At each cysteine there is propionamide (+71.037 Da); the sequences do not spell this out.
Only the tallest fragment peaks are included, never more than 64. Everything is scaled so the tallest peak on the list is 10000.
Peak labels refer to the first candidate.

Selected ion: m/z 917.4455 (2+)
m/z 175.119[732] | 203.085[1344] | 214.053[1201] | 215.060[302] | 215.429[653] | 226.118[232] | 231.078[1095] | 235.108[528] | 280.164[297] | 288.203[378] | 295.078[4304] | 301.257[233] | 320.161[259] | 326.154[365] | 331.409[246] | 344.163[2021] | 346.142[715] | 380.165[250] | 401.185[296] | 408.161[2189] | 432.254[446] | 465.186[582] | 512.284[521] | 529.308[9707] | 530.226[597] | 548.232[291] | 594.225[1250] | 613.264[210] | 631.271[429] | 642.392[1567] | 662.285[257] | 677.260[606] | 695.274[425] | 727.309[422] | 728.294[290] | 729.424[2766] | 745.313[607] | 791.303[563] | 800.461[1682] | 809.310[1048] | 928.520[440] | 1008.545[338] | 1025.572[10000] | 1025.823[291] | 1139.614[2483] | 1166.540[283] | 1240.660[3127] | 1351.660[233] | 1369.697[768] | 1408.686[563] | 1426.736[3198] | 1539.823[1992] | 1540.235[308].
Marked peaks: 175.119 (y1), 288.203 (y2), 432.254 (y4), 529.308 (y5), 642.392 (y6), 729.424 (y7), 800.461 (y8), 928.520 (y9), 1025.572 (y10), 1139.614 (y11), 1240.660 (y12), 1369.697 (y13), 1426.736 (y14), 1539.823 (y15), 295.078 (b2), 408.161 (b3), 465.186 (b4), 594.225 (b5), 695.274 (b6), 809.310 (b7), 512.284 (y5-NH3), 1008.545 (y10-NH3), 231.078 (b2-CH4SO), 344.163 (b3-CH4SO), 401.185 (b4-CH4SO), 530.226 (b5-CH4SO), 631.271 (b6-CH4SO), 677.260 (b6-H2O), 745.313 (b7-CH4SO), 791.303 (b7-H2O), 380.165 (a3), 226.118 (int(PQ))
Leading candidate: M[Oxidation]M[Oxidation]LGETNPQASLPGSIR
Estimated confidence: near certain, 99%
Modifications: oxidation on M1 and oxidation on M2
Molecular formula: C75H128N22O27S2
Mass error: +0.2 ppm
Protein: Nucleoside diphosphate kinase (PANT1444_LOCUS17155, A0A7S0HS77)
Location: 129-145
Order not shown by the fragments: G14-S15

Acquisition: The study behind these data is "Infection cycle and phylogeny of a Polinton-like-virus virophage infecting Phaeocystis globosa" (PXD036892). Sample details: method: Q Exactive HF. Proteins were subjected to digestion with trypsin. Fragmentation | HCD.